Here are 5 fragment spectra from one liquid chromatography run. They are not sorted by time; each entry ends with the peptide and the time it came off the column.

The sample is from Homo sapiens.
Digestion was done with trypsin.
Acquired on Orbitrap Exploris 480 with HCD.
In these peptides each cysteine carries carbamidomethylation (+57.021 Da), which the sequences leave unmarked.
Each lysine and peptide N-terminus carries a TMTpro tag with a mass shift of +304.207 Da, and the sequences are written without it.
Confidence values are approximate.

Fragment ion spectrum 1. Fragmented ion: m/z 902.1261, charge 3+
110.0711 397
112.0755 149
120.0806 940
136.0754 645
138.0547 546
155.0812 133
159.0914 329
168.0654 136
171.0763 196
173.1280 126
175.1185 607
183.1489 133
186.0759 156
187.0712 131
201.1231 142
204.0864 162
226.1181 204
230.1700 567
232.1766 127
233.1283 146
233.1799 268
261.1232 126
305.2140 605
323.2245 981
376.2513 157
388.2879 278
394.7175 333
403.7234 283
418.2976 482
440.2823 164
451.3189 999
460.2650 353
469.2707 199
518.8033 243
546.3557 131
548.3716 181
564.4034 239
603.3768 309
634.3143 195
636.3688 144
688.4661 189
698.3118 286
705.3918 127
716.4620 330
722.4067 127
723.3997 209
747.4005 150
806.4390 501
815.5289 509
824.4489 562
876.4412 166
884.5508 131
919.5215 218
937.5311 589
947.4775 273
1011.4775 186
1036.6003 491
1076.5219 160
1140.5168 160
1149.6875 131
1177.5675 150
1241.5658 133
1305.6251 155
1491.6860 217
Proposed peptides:
1. MTVSTLVLGEGATEAEISM(ox)TSTR 99%
Fragment ions: 175.1185 -> y1, 305.2140 -> cleaved tag, 634.3143 -> y6-CH4SO, 636.3688 -> b3, 698.3118 -> y6, 705.3918 -> b4-H2O, 723.3997 -> b4, 747.4005 -> y7-CH4SO, 806.4390 -> b5-H2O, 824.4489 -> b5, 876.4412 -> y8-CH4SO, 919.5215 -> b6-H2O, 937.5311 -> b6, 947.4775 -> y9-CH4SO, 1011.4775 -> y9, 1036.6003 -> b7, 1076.5219 -> y10-CH4SO, 1140.5168 -> y10, 1149.6875 -> b8, 1177.5675 -> y11-CH4SO, 1241.5658 -> y11, 1305.6251 -> y13-CH4SO, 1491.6860 -> y15-CH4SO
tR = 94.5 min

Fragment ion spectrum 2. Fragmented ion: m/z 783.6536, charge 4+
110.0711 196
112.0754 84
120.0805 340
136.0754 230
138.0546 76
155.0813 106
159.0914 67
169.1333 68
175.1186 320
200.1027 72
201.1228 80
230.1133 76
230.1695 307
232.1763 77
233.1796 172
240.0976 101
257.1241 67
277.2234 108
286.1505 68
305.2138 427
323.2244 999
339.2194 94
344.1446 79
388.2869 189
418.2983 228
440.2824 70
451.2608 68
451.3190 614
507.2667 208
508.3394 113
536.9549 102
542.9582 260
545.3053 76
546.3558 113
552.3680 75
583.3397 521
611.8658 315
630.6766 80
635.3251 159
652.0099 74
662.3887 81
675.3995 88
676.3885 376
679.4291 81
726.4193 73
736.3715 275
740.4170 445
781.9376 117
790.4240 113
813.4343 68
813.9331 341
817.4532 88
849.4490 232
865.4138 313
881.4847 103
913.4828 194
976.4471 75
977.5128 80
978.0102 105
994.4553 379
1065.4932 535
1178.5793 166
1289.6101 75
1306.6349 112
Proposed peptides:
1. LQEDKEQM(ox)AQQLAEETQGFQR 99%
Fragment ions: 120.0805 -> F immonium, 175.1186 -> y1, 200.1027 -> int. AQ, 230.1133 -> int. TQ, 257.1241 -> int. QQ, 286.1505 -> y2-NH3, 305.2138 -> cleaved tag, 418.2983 -> b1, 507.2667 -> y4, 546.3558 -> b2, 611.8658 -> b5++, 635.3251 -> y5, 675.3995 -> b3, 676.3885 -> b6++, 736.3715 -> y6, 740.4170 -> b7++, 790.4240 -> b4, 813.9331 -> b8++, 849.4490 -> b9++, 865.4138 -> y7, 913.4828 -> b10++, 976.4471 -> y8-H2O, 977.5128 -> b11++, 978.0102 -> b11++ M+1, 994.4553 -> y8, 1065.4932 -> y9, 1178.5793 -> y10, 1289.6101 -> y11-NH3, 1306.6349 -> y11
tR = 75.8 min

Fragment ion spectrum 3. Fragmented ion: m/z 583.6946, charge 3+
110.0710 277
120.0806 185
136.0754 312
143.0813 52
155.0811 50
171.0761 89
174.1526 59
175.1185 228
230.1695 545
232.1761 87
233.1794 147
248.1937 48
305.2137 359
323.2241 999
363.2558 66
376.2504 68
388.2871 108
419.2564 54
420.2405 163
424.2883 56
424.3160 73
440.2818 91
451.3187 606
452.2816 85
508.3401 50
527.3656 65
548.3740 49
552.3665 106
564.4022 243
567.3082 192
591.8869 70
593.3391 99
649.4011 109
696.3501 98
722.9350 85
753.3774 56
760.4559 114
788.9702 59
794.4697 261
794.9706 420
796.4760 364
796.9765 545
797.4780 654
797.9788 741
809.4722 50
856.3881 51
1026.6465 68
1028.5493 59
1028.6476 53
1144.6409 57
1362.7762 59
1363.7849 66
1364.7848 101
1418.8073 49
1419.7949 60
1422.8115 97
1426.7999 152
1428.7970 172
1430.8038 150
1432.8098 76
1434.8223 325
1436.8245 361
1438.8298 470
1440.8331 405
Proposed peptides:
1. FDEGKLK 99%
Fragment ions: 120.0806 -> F immonium, 305.2137 -> cleaved tag, 424.2883 -> a1, 451.3187 -> y1, 452.2816 -> b1, 527.3656 -> y4++, 564.4022 -> y2, 567.3082 -> b2, 591.8869 -> y5++, 593.3391 -> b5++, 649.4011 -> y6++, 696.3501 -> b3, 753.3774 -> b4
tR = 61.3 min

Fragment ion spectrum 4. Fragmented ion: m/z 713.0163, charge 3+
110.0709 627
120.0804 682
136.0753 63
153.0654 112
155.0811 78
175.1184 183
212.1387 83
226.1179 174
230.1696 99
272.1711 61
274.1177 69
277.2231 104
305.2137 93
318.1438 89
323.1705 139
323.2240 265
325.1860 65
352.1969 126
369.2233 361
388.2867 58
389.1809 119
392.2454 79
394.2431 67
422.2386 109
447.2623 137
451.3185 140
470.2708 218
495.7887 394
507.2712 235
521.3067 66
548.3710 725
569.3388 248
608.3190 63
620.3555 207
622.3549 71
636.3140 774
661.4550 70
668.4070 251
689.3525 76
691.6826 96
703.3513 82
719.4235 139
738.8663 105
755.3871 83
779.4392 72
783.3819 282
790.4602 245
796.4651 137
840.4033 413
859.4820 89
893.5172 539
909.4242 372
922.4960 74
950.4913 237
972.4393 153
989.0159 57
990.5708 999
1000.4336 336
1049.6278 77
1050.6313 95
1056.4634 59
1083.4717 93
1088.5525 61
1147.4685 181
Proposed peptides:
1. SDEFGCM(ox)PPQVVTPPR 99%
Fragment ions: 120.0804 -> F immonium, 175.1184 -> y1, 226.1179 -> int. PQ, 272.1711 -> y2, 305.2137 -> cleaved tag, 323.1705 -> int. PPQ, 325.1860 -> int. PQV, 352.1969 -> y3-NH3, 369.2233 -> y3, 392.2454 -> b1, 422.2386 -> int. PPQV, 447.2623 -> y8++, 470.2708 -> y4, 495.7887 -> y9++, 507.2712 -> b2, 521.3067 -> int. PPQVV, 569.3388 -> y5, 608.3190 -> a3, 622.3549 -> int. PPQVVT, 636.3140 -> b3, 668.4070 -> y6, 691.6826 -> precursor-CH4SO+++, 755.3871 -> a4, 779.4392 -> y7-NH3, 783.3819 -> b4, 796.4651 -> y7, 840.4033 -> b5, 893.5172 -> y8, 972.4393 -> a6, 990.5708 -> y9, 1000.4336 -> b6, 1083.4717 -> b7-CH4SO, 1147.4685 -> b7
tR = 69.2 min

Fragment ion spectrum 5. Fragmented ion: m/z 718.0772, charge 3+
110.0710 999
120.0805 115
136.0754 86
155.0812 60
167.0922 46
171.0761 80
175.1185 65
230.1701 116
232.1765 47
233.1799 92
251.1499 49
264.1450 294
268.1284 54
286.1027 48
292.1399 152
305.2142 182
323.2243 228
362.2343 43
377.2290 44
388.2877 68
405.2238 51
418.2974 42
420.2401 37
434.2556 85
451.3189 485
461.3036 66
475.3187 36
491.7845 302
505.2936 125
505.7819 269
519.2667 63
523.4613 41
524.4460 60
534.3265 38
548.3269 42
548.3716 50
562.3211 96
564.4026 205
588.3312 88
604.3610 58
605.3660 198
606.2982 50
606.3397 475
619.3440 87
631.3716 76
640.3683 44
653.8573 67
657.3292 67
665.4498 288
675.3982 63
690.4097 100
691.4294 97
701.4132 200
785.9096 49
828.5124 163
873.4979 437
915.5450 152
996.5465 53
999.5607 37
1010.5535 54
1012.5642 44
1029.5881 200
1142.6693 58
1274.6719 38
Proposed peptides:
1. EATIPGHLNSYTIK 99%
Fragment ions: 110.0710 -> H immonium, 136.0754 -> Y immonium, 155.0812 -> int. PG, 251.1499 -> int. HL, 292.1399 -> int. PGH, 305.2142 -> cleaved tag, 405.2238 -> int. IPGH, 434.2556 -> b1, 451.3189 -> y1, 505.2936 -> b2, 505.7819 -> b7++, 519.2667 -> int. PGHLN, 562.3211 -> b8++, 564.4026 -> y2, 588.3312 -> b3-H2O, 606.2982 -> int. PGHLNS, 606.3397 -> b3, 619.3440 -> b9++, 640.3683 -> y8++, 653.8573 -> b10-H2O++, 665.4498 -> y3, 701.4132 -> b4-H2O, 785.9096 -> b12-H2O++, 828.5124 -> y4, 873.4979 -> b6, 915.5450 -> y5, 1010.5535 -> b7, 1012.5642 -> y6-NH3, 1029.5881 -> y6, 1142.6693 -> y7
tR = 68.9 min